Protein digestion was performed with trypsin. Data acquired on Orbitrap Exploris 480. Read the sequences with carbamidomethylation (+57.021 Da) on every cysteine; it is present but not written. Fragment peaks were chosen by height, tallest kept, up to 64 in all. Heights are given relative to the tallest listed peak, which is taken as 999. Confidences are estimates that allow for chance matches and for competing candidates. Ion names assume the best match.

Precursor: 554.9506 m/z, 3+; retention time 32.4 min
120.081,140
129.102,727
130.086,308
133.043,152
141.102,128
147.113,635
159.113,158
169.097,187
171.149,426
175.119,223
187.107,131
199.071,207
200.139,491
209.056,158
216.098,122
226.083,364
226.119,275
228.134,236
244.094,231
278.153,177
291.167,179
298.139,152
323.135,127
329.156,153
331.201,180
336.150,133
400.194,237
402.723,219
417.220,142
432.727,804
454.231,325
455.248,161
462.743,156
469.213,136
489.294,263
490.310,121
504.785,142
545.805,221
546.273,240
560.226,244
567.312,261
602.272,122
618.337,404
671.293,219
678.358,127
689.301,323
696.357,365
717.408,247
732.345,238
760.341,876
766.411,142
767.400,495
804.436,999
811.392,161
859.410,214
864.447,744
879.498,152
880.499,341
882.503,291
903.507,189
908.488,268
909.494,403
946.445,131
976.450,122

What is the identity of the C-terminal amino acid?
Lysine, i.e. K.

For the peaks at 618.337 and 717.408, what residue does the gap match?
The match is valine (V): gap 99.071, residue mass 99.068.

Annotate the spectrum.
ion	m/z
y1-H2O	129.102
y1-NH3	130.086
Imm-C(cam)	133.043
y1	147.113
int. GSA	216.098
b6-H2O++	336.150
y6++	402.723
y3	489.294
b5	602.272
y4	618.337
b6-H2O	671.293
b6	689.301
y5	717.408
a7	732.345
b7	760.341
y6	804.436
b8	859.410
y7	903.507
b9	946.445

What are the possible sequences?
RLDCGSAVSVEWRK, secure
Apparently also in the isolation window: ENPAEIYSGK (2+), giving b2 244.094, y3 291.167, y4 454.231, y5 567.312, y6 696.357, y7 767.400, y8 864.447